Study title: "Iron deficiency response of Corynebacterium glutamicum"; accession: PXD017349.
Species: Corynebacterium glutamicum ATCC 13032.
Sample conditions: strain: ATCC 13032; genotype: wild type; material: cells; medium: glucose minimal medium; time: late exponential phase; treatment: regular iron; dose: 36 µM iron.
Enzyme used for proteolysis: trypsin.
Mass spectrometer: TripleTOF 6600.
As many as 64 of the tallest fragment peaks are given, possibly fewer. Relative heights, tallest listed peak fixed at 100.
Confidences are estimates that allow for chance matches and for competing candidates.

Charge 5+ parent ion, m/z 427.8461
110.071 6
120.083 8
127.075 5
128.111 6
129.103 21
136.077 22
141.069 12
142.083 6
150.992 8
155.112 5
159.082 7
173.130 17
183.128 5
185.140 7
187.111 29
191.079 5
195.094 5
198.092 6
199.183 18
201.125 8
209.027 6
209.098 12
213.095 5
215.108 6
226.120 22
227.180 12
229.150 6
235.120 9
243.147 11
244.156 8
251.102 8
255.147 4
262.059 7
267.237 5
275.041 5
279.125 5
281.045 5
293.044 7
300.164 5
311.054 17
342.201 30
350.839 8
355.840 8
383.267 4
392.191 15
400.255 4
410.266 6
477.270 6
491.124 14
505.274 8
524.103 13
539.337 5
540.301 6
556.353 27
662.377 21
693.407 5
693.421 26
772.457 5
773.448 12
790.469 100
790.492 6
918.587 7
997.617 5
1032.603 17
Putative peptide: ILDYLADVTVNKPHGVRPK
Est. probability: 90%
Other contenders: nothing close
Chemical formula: C97H159N27O27
Calculated mass: 2134.1899 Da
Precursor error: +2.0 ppm
Bonds covered: 7 of 18
Order not fixed by the main ion series: L5-V10, N11-K12, G15-K19
What each peak is:
y7: 790.469
b3: 342.201
y5: 556.353
y6: 693.421
imm Y: 136.077
y1-H2O: 129.103
a2: 199.183
y9: 1032.603
b2: 227.180
y7-NH3: 773.448
b4: 505.274
a4: 477.270
imm H: 110.071
y5-NH3: 539.337